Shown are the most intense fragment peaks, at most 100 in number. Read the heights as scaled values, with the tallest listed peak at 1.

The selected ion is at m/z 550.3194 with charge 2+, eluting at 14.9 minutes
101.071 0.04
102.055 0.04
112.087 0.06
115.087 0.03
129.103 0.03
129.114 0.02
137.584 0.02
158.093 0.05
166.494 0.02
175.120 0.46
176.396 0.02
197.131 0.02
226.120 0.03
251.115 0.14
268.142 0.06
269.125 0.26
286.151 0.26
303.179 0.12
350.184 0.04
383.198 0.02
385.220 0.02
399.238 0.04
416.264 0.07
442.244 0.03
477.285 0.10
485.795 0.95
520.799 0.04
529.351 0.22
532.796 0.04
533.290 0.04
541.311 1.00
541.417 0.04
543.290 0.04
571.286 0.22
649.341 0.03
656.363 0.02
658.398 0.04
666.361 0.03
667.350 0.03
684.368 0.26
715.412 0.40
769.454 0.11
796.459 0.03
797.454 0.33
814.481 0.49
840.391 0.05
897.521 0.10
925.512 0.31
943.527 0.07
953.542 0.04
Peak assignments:
ion	m/z
y1	175.120
y2	303.179
y3	416.264
y4	529.351
y6	715.412
y7	814.481
y8^2	485.795
b2	286.151
b3	385.220
b4	442.244
b5	571.286
b6	684.368
b7	797.454
b8	925.512
y1-NH3	158.093
y3-NH3	399.238
y8-NH3^2	477.285
b2-H2O	268.142
b2-NH3	269.125
b6-H2O	666.361
b6-NH3	667.350
a1	102.055
a5	543.290
a7	769.454
a8	897.521
precursor-H2O^2	541.311
imm(Q)	101.071
imm(R-NH3)	112.087
imm(R)	129.114
Best hit: ERVGELIQR
Assignment confidence: 0.99
Could also be: n/a
Mods: none | Elemental formula: C46H82N16O15 | Precursor mass error: +8.8 ppm | Bonds covered: 8 of 8 | Protein: Dissimilatory sulfite reductase alpha subunit (SAMN02745219_00872, A0A1M6D9M2) | Position in protein: 411-419 | Measured neutral mass: 1098.624 Da

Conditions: Species of origin: Desulfofundulus sp. TPOSR. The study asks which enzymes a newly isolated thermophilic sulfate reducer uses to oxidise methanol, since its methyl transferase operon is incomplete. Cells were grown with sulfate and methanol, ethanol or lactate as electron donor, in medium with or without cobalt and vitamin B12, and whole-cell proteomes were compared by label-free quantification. For digestion, trypsin was used. The mass spectrometer used was Orbitrap Exploris 480, with HCD as the fragmentation method.